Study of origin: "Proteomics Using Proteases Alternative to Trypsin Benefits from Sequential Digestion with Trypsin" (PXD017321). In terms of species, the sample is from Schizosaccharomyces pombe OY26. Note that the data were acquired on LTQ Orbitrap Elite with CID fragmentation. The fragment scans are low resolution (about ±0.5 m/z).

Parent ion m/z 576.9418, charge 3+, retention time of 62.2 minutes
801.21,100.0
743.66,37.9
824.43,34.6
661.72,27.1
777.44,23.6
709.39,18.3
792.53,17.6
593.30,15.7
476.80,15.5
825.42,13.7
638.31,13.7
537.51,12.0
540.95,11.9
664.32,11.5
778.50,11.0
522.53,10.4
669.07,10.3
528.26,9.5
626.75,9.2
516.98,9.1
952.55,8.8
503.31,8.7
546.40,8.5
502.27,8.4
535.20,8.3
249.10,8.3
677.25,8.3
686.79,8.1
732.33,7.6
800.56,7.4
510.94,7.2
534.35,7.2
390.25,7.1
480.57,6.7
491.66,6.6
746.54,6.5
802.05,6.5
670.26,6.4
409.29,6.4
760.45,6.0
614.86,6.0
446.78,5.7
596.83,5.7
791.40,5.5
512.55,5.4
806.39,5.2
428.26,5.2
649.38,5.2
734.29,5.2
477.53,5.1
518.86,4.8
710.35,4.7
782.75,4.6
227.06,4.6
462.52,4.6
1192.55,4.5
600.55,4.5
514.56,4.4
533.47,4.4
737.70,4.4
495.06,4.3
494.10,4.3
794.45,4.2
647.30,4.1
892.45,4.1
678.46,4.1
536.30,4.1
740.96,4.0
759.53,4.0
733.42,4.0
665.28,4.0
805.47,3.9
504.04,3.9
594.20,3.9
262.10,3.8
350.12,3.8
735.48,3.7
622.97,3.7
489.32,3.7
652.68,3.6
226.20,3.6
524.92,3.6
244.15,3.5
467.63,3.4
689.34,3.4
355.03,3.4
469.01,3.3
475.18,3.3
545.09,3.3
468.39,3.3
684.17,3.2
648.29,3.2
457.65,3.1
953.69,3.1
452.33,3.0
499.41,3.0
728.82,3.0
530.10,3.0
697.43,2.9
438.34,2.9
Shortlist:
1. KDYADALKDATKC(+57.02)TE, probability 0.99
Mods: carbamidomethylation on C13; Molecular formula: C72H117N19O28S; Protein match: Heat shock protein sti1 homolog (sti1, Q9USI5); Location: 50-64
Fragment annotation: y14^2 = 801.21; y13^2 = 743.66; y7 = 824.43; y12^2 = 661.72; b7 = 777.44; y6 = 709.39; b5 = 593.30; y8^2 = 476.80; y7 isotope = 825.42; y5 = 638.31; b10-18^2 = 537.51; b6 = 664.32; b7 isotope = 778.50; b14^3 or y14-18^3 = 528.26; y11^2 = 626.75; y8 = 952.55; b10^2 = 546.40; y2 = 249.10; b3-17 = 390.25; y3 = 409.29; b11^2 = 596.83; y6 isotope = 710.35; b11 = 1192.55; y9^2 = 533.47; b6-17 = 647.30; b13^2 = 740.96; b6 isotope = 665.28; b5 isotope = 594.20; b2-18 = 226.20; b2 = 244.15; y8 isotope = 953.69